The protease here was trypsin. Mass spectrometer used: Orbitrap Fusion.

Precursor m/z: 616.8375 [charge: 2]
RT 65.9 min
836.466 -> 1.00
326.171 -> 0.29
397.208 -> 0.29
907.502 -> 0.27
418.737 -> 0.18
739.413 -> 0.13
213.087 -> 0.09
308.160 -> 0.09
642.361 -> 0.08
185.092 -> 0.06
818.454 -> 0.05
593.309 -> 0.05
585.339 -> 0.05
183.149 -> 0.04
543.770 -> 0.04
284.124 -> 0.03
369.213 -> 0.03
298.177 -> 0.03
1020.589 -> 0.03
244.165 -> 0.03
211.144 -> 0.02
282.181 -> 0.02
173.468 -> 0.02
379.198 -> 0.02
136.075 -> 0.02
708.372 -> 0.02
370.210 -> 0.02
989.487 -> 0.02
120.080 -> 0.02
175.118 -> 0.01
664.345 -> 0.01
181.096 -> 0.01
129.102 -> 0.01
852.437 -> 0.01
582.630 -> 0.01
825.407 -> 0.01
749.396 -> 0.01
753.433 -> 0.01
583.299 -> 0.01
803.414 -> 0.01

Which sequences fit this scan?
  DPIAPPGPPFPK [near certain]

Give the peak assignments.
120.08 (imm(F)), 129.10 (y1-H2O), 183.15 (int PI-CO), 185.09 (a2), 211.14 (int PI), 213.09 (b2), 244.17 (y2), 282.18 (int PIA), 298.18 (a3), 308.16 (b3-H2O), 326.17 (b3), 369.21 (a4), 370.21 (y7²⁺), 379.20 (b4-H2O), 397.21 (b4), 418.74 (y8²⁺), 585.34 (y5), 593.31 (int PPGPPF), 642.36 (y6), 739.41 (y7), 836.47 (y8), 907.50 (y9), 1020.59 (y10)

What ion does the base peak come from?
It is y8 at m/z 836.466: the last 8 residues (PPGPPFPK), charge 1+.

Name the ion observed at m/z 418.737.
m/z: 418.737 | Ion: y8²⁺ | Description: the last 8 residues (PPGPPFPK), charge 2+

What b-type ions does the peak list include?
b2, b3 and b4.

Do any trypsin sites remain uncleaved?
No, none.